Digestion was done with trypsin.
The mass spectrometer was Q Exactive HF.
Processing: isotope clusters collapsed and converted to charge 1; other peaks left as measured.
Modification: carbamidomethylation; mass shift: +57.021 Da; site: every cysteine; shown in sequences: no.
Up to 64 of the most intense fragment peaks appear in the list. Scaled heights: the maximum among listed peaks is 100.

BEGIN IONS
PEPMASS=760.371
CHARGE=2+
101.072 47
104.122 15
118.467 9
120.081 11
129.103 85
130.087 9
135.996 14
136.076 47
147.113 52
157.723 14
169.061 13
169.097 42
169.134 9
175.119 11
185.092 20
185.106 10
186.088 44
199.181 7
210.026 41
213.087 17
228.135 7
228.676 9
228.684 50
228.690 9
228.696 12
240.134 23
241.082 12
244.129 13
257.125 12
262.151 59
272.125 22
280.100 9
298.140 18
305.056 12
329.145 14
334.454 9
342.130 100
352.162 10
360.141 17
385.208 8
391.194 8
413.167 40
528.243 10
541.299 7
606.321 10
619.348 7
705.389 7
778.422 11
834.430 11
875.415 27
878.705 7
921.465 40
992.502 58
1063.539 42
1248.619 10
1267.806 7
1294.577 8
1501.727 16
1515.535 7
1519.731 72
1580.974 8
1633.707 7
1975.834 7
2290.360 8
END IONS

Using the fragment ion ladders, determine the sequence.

In neutral form, the 2+ precursor at m/z 760.371 has a mass of 1518.727 Da.

y ions, from the C-terminus, starting at water plus a proton (19.018):
y1 175.119: +156.101 = R
y2 262.151: +87.032 = S
y3 391.194: +129.043 = E
y5 606.321: +215.127 = a gap that fits K + S (order open)
y6 705.389: +99.068 = V
y7 834.430: +129.041 = E
y8 921.465: +87.035 = S
y9 992.502: +71.037 = A
y10 1063.539: +71.037 = A
y12 1248.619: +185.080 = a gap that fits A + N, or G + Q (order open)
Final y -> MH+: 271.12 = a gap that fits D + R (order open)

b ions: N-terminus first, starting mass one proton (1.007):
b 272.125: +271.118 = a gap that fits D + R (order open)
b 329.145: +57.020 = G
b 528.243: +199.098 = a gap that fits A + Q (order open)

Given the precursor mass, the b ion at 329.145 and the y ion at 1063.539 break bonds that are 128.06 apart: Q

These singly charged ions give only part of the sequence: {271.118}GQAASEV{215.127}ESR.

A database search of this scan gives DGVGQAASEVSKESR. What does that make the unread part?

- DGV: calculated 271.117, observed 271.118
- SK: calculated 215.127, observed 215.127
Calculated mass 1518.727 Da; observed 1518.727 Da.

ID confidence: very strong
Explained peaks:
y1+: 175.119
y2+: 262.151
y3+: 391.194
y5+: 606.321
y6+: 705.389
y7+: 834.430
y8+: 921.465
y9+: 992.502
y10+: 1063.539
y12+: 1248.619
b3+: 272.125
b4+: 329.145
b6+: 528.243
a3+: 244.129
parent+: 1519.731
int. GQA: 257.125
Q immonium: 101.072